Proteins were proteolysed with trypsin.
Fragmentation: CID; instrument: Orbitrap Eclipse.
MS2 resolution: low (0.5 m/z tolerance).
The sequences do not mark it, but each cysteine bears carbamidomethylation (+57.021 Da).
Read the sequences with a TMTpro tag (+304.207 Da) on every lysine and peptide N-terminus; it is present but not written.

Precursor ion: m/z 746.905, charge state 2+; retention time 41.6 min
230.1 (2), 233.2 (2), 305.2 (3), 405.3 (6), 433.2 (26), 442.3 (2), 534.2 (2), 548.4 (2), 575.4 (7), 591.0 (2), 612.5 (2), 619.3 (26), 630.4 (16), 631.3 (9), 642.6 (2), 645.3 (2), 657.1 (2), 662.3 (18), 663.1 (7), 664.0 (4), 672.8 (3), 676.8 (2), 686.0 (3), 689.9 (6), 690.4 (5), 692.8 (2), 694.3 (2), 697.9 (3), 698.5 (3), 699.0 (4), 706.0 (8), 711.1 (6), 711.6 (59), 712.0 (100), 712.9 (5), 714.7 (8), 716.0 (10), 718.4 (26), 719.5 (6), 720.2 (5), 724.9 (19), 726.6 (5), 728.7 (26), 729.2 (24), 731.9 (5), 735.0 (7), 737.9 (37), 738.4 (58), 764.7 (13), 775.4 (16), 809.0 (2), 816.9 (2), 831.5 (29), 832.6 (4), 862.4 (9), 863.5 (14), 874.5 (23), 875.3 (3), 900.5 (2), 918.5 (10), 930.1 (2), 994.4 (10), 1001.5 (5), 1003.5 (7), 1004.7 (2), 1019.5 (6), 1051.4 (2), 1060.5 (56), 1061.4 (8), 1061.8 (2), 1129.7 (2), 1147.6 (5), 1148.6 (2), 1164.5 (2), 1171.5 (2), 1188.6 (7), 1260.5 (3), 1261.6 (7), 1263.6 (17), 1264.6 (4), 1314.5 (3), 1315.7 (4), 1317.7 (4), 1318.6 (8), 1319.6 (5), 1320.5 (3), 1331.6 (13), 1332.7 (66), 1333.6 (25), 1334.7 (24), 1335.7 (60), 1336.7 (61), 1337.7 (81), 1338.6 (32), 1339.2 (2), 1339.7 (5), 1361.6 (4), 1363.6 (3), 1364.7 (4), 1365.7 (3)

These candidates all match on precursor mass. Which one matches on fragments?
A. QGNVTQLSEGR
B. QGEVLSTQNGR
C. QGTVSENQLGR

B fits best.

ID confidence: near certain, 99%
Ion assignments: 405.3 -> a1, 433.2 -> b1, 575.4 -> y5, 619.3 -> b3, 645.3 -> y6-NH3, 662.3 -> y6, 663.1 -> y6 13C, 690.4 -> a4, 718.4 -> b4, 719.5 -> b4 13C, 737.9 -> prec-H2O++, 775.4 -> y7, 831.5 -> b5, 832.6 -> b5 13C, 874.5 -> y8, 875.3 -> y8 13C, 900.5 -> b6-H2O, 918.5 -> b6, 1001.5 -> b7-H2O, 1003.5 -> y9, 1019.5 -> b7, 1060.5 -> y10, 1061.4 -> y10 13C, 1147.6 -> b8, 1148.6 -> b8 13C, 1261.6 -> b9, 1318.6 -> b10, 1319.6 -> b10 13C